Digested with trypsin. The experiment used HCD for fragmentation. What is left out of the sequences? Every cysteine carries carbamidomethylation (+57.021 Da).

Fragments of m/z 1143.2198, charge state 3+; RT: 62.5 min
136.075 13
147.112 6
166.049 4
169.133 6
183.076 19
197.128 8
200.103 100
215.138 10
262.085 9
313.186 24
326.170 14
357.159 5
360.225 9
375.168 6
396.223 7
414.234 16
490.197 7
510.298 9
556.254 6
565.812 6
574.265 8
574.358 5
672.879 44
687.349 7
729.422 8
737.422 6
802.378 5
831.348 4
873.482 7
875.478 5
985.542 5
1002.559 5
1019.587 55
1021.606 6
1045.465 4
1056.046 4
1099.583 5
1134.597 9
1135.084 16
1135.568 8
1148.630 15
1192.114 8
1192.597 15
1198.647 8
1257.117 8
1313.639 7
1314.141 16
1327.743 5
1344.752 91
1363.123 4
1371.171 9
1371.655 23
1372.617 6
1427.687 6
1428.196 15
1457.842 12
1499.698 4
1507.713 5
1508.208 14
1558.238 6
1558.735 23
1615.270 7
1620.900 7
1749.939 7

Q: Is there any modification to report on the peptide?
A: No, nothing to report.

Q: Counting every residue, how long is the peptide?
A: Residue count: 30.

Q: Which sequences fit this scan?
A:
1. AQITCLDNEDGTCTVEYLPVEPGKYTINVK (99%)

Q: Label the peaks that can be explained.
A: 136.075 (immonium Y), 147.112 (y1), 169.133 (internal-PV-CO), 183.076 (b2-NH3), 197.128 (internal-PV), 200.103 (b2), 215.138 (internal-IT), 262.085 (internal-TC), 313.186 (b3), 326.170 (internal-PVE), 357.159 (internal-ITC-H2O), 360.225 (y3), 375.168 (internal-ITC), 396.223 (b4-H2O), 414.234 (b4), 490.197 (internal-TCLD), 510.298 (y9(2+)), 556.254 (b5-H2O), 565.812 (y10-H2O(2+)), 574.265 (b5), 574.358 (y5), 672.879 (y12(2+)), 687.349 (b6), 729.422 (y13(2+)), 737.422 (y6), 802.378 (b7), 875.478 (y15(2+)), 1002.559 (y9-NH3), 1019.587 (y9), 1045.465 (b9), 1134.597 (y20(2+)), 1148.630 (y10), 1313.639 (y23(2+)), 1314.141 (y23(2+) M+1), 1327.743 (y12-NH3), 1344.752 (y12), 1427.687 (y25(2+)), 1428.196 (y25(2+) M+1), 1457.842 (y13), 1507.713 (y26(2+)), 1508.208 (y26(2+) M+1), 1558.238 (y27(2+)), 1620.900 (y14), 1749.939 (y15)

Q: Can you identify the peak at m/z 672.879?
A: m/z 672.879: y12(2+), the last 12 residues (PVEPGKYTINVK), charge 2+.

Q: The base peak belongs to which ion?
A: The signal at m/z 200.103 corresponds to b2, namely the first 2 residues (AQ), charge 1+.

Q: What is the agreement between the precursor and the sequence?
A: Expected m/z 1143.2181; deviation +1.5 ppm.

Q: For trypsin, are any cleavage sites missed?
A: The number of missed sites is 1: after K24.